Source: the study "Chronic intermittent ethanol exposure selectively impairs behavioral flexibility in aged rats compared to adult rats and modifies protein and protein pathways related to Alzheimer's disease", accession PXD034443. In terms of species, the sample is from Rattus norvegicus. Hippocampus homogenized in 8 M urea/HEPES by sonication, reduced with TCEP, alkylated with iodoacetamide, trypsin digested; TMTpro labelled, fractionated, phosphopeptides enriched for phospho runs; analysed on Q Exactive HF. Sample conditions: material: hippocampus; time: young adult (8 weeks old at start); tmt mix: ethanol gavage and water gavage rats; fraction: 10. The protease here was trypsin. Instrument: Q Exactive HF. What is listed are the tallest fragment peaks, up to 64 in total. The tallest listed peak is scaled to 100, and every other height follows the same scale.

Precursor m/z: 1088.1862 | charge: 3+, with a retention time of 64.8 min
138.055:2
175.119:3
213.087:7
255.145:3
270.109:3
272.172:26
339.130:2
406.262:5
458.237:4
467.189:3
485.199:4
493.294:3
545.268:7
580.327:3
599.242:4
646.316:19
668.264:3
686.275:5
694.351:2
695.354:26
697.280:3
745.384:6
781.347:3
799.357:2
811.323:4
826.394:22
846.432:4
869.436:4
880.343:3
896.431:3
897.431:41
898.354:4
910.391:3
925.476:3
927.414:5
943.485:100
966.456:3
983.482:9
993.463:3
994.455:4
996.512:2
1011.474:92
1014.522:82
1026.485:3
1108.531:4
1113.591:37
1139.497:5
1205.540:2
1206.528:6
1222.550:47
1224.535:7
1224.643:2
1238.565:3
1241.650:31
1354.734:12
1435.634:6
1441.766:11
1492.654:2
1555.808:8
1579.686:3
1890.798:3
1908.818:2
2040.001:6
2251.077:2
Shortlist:
  [TMTpro]-TSSDMANPDPDGSQNSLQVAPTVTSGEPR	99%
Modifications: a TMTpro tag on the N-terminus
Formula: C127[13C]7H217N37[15N]2O53S
Monoisotopic mass: 3261.5380 Da
Precursor mass error: -0.4 ppm
Protein: Membrane-associated phosphatidylinositol transfer protein 1 (Pitpnm1, Q5U2N3)
Protein positions: 632-660
Taxon: Rattus norvegicus
Stretches of unproven order: P10-D11, G26-E27
Peak identities:
138.055:2 [unassigned]
175.119:3 [y1]
213.087:7 [internal-PD]
255.145:3 [y2-NH3]
270.109:3 [internal-PDG]
272.172:26 [y2]
339.130:2 [unassigned]
406.262:5 [b1]
458.237:4 [y4]
467.189:3 [unassigned]
485.199:4 [internal-PDGSQ]
493.294:3 [b2]
545.268:7 [y5]
580.327:3 [b3]
599.242:4 [internal-PDGSQN]
646.316:19 [y6]
668.264:3 [unassigned]
686.275:5 [unassigned]
694.351:2 [unassigned]
695.354:26 [b4]
697.280:3 [unassigned]
745.384:6 [y7]
781.347:3 [unassigned]
799.357:2 [unassigned]
811.323:4 [unassigned]
826.394:22 [b5]
846.432:4 [y8]
869.436:4 [a6]
880.343:3 [unassigned]
896.431:3 [unassigned]
897.431:41 [b6]
898.354:4 [unassigned]
910.391:3 [unassigned]
925.476:3 [y9-H2O]
927.414:5 [unassigned]
943.485:100 [y9]
966.456:3 [unassigned]
983.482:9 [a7]
993.463:3 [b7-H2O]
994.455:4 [b7-NH3]
996.512:2 [y10-H2O]
1011.474:92 [b7]
1014.522:82 [y10]
1026.485:3 [unassigned]
1108.531:4 [b8]
1113.591:37 [y11]
1139.497:5 [unassigned]
1205.540:2 [b9-H2O]
1206.528:6 [b9-NH3]
1222.550:47 [unassigned]
1224.535:7 [unassigned]
1224.643:2 [unassigned]
1238.565:3 [unassigned]
1241.650:31 [y12]
1354.734:12 [y13]
1435.634:6 [b11]
1441.766:11 [y14]
1492.654:2 [b12]
1555.808:8 [y15]
1579.686:3 [b13]
1890.798:3 [b16-H2O]
1908.818:2 [b16]
2040.001:6 [y20]
2251.077:2 [unassigned]